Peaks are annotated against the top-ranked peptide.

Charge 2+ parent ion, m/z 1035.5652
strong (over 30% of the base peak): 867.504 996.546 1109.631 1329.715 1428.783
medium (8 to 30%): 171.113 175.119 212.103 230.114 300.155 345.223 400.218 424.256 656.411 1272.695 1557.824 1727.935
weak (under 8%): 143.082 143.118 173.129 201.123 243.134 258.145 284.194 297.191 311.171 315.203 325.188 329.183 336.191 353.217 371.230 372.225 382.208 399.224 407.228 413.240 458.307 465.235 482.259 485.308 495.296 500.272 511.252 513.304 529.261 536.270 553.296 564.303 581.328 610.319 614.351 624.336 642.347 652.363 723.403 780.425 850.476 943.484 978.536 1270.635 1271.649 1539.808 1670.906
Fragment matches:
175.119,y1 +R
345.223,y3 +GL
458.307,y4 +I
656.411,y6 +PT
867.504,y8 +PN
996.546,y9 +E
1109.631,y10 +L
1272.695,y11 +Y
1329.715,y12 +G
1428.783,y13 +V
1557.824,y14 +E
1670.906,y15 +L
1727.935,y16 +G
143.082,b2 +AA
230.114,b3 +S
400.218,b5 +IG
513.304,b6 +L
642.347,b7 +E
850.476,y8-NH3
978.536,y9-H2O
1539.808,y14-H2O
212.103,b3-H2O
325.188,b4-H2O
382.208,b5-H2O
495.296,b6-H2O
624.336,b7-H2O
723.403,b8-H2O
780.425,b9-H2O
943.484,b10-H2O
372.225,a5
485.308,a6
614.351,a7
143.118,IG-CO internal
171.113,IG internal
173.129,SI-CO internal
201.123,SI internal
243.134,LE internal
258.145,SIG internal
300.155,GLE internal
329.183,ASIG internal
371.230,SIGL internal
399.224,GLEV internal
413.240,IGLE internal
Call: AASIGLEVGYLEPNPTIGLR
Match confidence: 0.99
Modifications: none
Monoisotopic mass: 2069.1157 Da
Backbone bonds with an ion: 15 of 19
Source protein: Outer membrane protein beta-barrel domain-containing protein (MXAN_7340, Q1CVX0)
Residues: 150-169
Organism: Myxococcus xanthus
Measured neutral mass: 2069.116 Da

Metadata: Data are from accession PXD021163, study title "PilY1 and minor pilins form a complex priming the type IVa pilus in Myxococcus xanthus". The sample was taken from Myxococcus xanthus DK 1622. Recorded for this sample: strain: DK1622 derivative. The peptides come from proteins digested with trypsin. Analysis was carried out on Q Exactive.